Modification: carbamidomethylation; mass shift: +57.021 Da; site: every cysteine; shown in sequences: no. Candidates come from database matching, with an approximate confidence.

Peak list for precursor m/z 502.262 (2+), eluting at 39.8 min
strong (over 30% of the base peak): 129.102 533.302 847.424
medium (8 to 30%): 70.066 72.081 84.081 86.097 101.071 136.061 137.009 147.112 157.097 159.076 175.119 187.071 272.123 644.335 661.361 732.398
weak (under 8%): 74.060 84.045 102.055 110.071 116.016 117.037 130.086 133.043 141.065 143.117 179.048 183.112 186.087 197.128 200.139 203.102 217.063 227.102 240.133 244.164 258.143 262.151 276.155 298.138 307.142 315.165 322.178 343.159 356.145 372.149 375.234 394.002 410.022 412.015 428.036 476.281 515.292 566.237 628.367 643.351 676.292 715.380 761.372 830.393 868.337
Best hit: GVDAQGTLSR 99%
Calculated mass: 1002.5094 Da; Share of listed intensity explained: 70%; Backbone bonds with an ion: 8 of 9; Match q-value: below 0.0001; Precursor neutral mass: 1002.509 Da; Stretches of unproven order: G1-V2
Assigned peaks: {"129.102": "a2", "533.302": "y5", "847.424": "y8", "157.097": "b2", "661.361": "y6", "72.081": "immonium V", "272.123": "b3", "732.398": "y7", "159.076": "internal GT", "86.097": "immonium L/I", "644.335": "y6-NH3", "101.071": "immonium Q", "175.119": "y1", "187.071": "internal DA", "84.045": "immonium Q-NH3", "262.151": "y2", "476.281": "y4", "343.159": "b4", "74.060": "immonium T", "315.165": "a4", "375.234": "y3", "830.393": "y8-NH3", "322.178": "y6-H2O++", "643.351": "y6-H2O", "515.292": "y5-H2O", "141.065": "internal GT-H2O", "372.149": "internal DAQG", "186.087": "internal QG"}

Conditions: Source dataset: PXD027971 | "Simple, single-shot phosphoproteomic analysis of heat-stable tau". Species in the dataset: Macaca mulatta and Rattus norvegicus. Sample conditions: material: dorsolateral prefrontal cortex; time: 25.3 years of age; age group: aged; extract: heat-stable fraction, total lysate (unenriched). Digestion: trypsin. Recorded on Q Exactive.